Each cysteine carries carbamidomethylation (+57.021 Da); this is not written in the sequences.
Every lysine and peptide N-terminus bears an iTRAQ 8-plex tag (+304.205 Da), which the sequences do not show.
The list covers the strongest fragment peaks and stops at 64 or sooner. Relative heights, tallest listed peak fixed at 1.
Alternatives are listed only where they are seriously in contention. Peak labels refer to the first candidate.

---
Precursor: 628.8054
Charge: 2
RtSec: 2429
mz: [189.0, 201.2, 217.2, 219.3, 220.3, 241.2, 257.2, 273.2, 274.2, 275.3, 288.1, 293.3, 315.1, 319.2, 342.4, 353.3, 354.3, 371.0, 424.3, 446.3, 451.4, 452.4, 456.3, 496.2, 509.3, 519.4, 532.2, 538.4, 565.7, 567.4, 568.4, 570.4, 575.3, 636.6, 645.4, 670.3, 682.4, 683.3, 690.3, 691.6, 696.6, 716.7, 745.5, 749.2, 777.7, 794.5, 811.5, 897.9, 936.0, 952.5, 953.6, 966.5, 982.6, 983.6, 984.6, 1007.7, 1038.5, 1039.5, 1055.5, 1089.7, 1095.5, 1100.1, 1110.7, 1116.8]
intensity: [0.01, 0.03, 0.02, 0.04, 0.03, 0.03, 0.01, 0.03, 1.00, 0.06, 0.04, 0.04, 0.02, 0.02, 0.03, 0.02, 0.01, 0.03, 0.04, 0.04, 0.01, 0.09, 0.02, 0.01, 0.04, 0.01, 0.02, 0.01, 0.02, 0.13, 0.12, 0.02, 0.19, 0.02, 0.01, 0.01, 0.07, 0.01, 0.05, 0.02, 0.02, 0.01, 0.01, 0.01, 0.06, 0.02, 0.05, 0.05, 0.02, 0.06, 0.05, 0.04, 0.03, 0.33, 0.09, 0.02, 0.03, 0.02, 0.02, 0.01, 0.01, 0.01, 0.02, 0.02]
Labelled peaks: y2+ +VR = 274.2; y4+ +GD = 446.3; y5+ +E = 575.3; b1+ +F = 452.4; b2+ +D = 567.4; b3+ +D = 682.4; b4+ +E = 811.5; b6+ +GD = 983.6; a1+ = 424.3; b3+ 13C = 683.3; b6+ 13C = 984.6
Interpretation: FDDEGDVR (95%)
Modifications: only the fixed ones
Precursor error: -2.0 ppm
Matched intensity: 59%
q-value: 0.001

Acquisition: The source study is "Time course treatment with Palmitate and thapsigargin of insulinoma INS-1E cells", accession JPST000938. Organism: Rattus rattus. Recorded for this sample: material: INS-1E insulinoma cells; strain: INS-1E. The proteins had been digested by trypsin. Setup: LTQ Orbitrap Velos, CID. MS2 resolution: low (0.5 m/z tolerance).